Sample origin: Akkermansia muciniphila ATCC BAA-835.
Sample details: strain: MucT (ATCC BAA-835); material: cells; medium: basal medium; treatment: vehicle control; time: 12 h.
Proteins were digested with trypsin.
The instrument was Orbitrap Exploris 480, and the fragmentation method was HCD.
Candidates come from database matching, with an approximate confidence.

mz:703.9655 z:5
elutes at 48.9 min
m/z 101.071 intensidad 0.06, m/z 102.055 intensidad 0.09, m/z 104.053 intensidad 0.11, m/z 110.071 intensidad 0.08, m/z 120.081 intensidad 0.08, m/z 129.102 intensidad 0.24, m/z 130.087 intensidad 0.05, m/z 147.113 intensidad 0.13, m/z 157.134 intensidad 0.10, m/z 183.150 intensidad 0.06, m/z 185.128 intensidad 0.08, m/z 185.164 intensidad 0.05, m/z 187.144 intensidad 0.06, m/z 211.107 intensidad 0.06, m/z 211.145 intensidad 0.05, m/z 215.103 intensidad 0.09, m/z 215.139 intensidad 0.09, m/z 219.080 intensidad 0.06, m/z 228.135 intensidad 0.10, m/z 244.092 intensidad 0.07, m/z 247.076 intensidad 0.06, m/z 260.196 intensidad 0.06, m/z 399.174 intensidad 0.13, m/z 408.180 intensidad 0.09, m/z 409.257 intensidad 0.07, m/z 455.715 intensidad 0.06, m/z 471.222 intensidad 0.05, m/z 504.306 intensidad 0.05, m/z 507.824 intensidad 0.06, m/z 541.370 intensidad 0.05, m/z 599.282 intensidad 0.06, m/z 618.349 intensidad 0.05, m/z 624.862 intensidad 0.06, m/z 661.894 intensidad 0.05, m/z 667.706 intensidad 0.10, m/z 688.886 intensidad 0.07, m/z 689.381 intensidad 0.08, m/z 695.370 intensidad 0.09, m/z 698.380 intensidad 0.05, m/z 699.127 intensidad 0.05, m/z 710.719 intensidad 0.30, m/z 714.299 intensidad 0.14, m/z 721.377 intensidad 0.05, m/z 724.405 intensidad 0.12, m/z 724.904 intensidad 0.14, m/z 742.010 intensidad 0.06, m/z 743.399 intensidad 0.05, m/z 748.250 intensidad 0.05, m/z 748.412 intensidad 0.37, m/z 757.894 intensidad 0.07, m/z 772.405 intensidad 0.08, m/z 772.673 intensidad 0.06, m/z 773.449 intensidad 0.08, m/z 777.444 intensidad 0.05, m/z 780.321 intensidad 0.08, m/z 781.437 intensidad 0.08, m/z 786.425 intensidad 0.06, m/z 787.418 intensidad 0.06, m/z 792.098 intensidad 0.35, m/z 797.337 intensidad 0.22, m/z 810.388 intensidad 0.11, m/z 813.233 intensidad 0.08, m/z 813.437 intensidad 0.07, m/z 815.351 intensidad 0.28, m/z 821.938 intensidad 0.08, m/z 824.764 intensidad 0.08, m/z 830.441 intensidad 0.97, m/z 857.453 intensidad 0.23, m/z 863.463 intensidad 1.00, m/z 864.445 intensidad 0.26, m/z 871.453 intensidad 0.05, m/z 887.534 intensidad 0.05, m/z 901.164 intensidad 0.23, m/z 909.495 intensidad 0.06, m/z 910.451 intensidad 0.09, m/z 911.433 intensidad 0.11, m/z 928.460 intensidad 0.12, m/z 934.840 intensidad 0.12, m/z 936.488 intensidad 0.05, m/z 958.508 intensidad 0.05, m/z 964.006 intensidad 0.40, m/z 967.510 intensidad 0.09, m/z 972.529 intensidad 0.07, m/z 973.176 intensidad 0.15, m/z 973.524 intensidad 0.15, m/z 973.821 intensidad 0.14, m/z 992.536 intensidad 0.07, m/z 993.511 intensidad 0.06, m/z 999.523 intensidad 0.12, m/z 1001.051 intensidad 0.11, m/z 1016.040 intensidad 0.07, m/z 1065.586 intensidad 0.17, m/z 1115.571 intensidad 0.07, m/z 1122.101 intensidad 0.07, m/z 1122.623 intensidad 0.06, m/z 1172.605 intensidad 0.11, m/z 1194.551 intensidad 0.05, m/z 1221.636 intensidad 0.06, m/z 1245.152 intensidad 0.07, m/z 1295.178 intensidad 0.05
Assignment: LNGDAQDTIVDMLENCERIQKDKLMTPALLK (confident)
Elemental formula: C149H255N41O50S3; Monoisotopic mass: 3514.7834 Da; Precursor error: +2.2 ppm; Intensity explained: 56%; Bond coverage: 17 of 30; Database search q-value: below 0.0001; Order not shown by the fragments: L1-N2, G3-A5, N15-D22, K23-L24, M25-T26, P27-A28
Fragment assignments: 101.071 = imm(Q); 102.055 = imm(E); 104.053 = imm(M); 129.102 = y1-H2O; 130.087 = y1-NH3; 147.113 = y1; 157.134 = internal AL-CO; 185.128 = internal AL; 187.144 = y3 2+; 211.107 = b2-NH3; 215.103 = internal VD; 215.139 = internal TI; 219.080 = internal DM-CO; 228.135 = b2; 244.092 = internal QD; 247.076 = internal DM; 260.196 = y2; 471.222 = b5; 507.824 = y9 2+; 541.370 = y5; 599.282 = b6; 667.706 = y17 3+; 710.719 = y18 3+; 714.299 = b7; 748.412 = y19 3+; 773.449 = y7; 792.098 = y20 3+; 797.337 = b8-H2O; 815.351 = b8; 830.441 = y21 3+; 863.463 = y22 3+; 901.164 = y23 3+; 934.840 = y24 3+; 973.176 = y25 3+; 992.536 = y17-NH3 2+; 1001.051 = y17 2+; 1065.586 = y18 2+; 1122.101 = y19 2+; 1172.605 = parent 3+; 1245.152 = y21 2+